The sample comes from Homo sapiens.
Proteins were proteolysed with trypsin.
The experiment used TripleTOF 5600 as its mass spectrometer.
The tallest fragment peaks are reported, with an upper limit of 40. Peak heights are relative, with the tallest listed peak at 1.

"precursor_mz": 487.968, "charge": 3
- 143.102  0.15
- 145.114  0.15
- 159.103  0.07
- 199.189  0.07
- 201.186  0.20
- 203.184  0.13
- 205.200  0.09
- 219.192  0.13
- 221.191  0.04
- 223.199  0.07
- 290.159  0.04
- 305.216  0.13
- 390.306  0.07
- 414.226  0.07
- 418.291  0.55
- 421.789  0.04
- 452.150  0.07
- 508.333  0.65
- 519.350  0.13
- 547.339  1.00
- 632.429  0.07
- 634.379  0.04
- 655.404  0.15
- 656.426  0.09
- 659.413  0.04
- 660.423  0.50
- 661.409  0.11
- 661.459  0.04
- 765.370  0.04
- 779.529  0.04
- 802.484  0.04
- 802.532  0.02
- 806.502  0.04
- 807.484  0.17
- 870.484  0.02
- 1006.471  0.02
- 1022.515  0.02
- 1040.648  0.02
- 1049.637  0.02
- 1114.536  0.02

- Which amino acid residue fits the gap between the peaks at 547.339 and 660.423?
  A gap of 113.084 fits leucine or isoleucine (L/I), residue mass 113.084.

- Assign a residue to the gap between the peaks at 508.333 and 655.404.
  The spacing of 147.071 matches phenylalanine (F), whose residue mass is 147.068.

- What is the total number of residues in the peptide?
  It has 7 residues.

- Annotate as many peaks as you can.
  y2 +GK(itraq8) (508.333) | y3 +F (655.404) | y4 +F (802.484) | b1 +(itraq8)-L (418.291) | b2 +E (547.339) | b3 +I (660.423) | b4 +F (807.484) | a1 (390.306) | a2 (519.350) | a3 (632.429)

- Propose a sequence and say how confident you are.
  (itraq8)-LEIFFGK(itraq8)
Reliability: 98%

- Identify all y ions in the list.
  y2, y3 and y4.

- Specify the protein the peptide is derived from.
  Interferon-induced 35 kDa protein (IFI35, P80217), residues 155 to 161.